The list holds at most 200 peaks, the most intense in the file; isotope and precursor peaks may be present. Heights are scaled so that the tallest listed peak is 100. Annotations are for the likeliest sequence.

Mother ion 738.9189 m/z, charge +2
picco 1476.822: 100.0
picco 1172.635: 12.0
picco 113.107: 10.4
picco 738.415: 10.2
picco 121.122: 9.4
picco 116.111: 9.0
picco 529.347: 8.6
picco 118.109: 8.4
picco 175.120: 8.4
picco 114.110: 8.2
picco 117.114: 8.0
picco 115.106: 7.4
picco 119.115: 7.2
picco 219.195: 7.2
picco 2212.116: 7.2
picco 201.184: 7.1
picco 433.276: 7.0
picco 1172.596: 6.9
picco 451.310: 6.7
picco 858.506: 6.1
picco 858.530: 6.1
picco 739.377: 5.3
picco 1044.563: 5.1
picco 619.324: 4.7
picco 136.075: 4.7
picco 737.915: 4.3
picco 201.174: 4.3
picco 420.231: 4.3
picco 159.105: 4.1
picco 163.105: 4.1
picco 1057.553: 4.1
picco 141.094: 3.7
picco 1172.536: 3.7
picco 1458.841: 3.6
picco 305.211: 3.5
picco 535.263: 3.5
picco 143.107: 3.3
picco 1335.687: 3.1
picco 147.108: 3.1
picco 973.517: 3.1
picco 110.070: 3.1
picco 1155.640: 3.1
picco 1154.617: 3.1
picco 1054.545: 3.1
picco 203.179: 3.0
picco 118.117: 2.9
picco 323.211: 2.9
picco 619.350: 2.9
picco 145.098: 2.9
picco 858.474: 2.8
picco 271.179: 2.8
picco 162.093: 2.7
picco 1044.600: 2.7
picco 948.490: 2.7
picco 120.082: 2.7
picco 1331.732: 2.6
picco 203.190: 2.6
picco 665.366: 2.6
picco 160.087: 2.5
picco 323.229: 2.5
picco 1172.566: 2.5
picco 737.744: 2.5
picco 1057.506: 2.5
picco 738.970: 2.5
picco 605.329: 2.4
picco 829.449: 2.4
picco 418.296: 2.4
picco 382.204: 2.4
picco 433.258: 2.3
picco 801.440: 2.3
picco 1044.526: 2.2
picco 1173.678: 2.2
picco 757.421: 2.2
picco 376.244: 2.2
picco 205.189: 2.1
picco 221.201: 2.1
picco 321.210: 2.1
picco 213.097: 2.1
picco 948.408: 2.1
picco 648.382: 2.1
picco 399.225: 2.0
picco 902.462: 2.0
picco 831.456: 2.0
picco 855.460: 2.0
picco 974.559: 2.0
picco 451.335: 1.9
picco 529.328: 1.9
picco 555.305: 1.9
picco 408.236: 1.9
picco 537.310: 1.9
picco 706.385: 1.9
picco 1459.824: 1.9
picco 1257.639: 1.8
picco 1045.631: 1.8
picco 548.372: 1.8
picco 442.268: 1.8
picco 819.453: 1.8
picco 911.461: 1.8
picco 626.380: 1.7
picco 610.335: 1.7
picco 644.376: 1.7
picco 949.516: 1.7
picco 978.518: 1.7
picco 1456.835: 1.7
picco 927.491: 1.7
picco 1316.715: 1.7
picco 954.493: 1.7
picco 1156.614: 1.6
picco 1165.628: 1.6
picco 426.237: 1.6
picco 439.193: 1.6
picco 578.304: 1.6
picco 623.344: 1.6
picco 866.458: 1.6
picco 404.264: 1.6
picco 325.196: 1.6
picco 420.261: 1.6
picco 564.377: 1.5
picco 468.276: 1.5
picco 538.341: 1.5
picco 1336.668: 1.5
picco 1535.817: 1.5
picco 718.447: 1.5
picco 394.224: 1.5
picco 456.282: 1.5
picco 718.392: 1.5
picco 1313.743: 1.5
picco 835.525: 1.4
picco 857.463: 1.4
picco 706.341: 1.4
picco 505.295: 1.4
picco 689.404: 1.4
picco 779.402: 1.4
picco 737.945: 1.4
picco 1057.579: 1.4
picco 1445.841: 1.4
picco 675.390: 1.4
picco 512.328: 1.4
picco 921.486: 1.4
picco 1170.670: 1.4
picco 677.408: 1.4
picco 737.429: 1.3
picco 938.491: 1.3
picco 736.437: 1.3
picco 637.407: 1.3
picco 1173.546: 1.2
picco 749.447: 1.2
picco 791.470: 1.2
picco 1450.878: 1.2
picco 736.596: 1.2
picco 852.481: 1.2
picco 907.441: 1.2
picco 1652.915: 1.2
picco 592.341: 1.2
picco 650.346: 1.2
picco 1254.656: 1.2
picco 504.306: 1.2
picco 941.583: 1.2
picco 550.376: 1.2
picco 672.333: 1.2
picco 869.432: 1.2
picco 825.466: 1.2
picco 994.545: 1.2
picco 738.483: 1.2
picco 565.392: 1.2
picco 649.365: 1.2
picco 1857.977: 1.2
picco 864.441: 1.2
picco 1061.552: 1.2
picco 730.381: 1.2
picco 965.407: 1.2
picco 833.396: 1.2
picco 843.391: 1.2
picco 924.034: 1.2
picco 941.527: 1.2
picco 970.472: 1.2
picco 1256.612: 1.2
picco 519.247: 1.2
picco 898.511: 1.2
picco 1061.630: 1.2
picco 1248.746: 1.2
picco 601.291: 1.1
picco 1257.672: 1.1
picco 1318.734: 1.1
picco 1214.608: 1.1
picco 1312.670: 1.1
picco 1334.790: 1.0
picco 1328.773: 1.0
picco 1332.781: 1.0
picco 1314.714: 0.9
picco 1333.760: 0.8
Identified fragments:
175.120 y1
529.347 y4
858.506 y7
973.517 y8
1044.563 y9
433.276 b1
504.306 b2
619.324 b3
819.453 b5
948.490 b6
271.179 y2-NH3
512.328 y4-NH3
801.440 b5-H2O
1172.596 b8-NH3
305.211 cleaved tag
113.107 tag reporter
114.110 tag reporter
115.106 tag reporter
116.111 tag reporter
117.114 tag reporter
118.109 tag reporter
118.117 tag reporter
119.115 tag reporter
121.122 tag reporter
Match: [+304.2054]-QADSLEIQLR
How sure: 90%
Calculated mass: 1475.8251 Da
Share of listed intensity explained: 23%
Source protein: FYVE-type domain-containing protein (Ahy_A03g011738, A0A445DRQ4)
Observed mass: 1475.823 Da
Stretches of unproven order: S4-L5, I7-L9

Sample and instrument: The sample material stems from Arachis hypogaea. Sample conditions: run type: fraction series; material: shell; extract: high-pH reversed-phase peptide fraction; itraq channels: mixed treatment conditions. Protein cleavage by trypsin. Data acquired on TripleTOF 5600.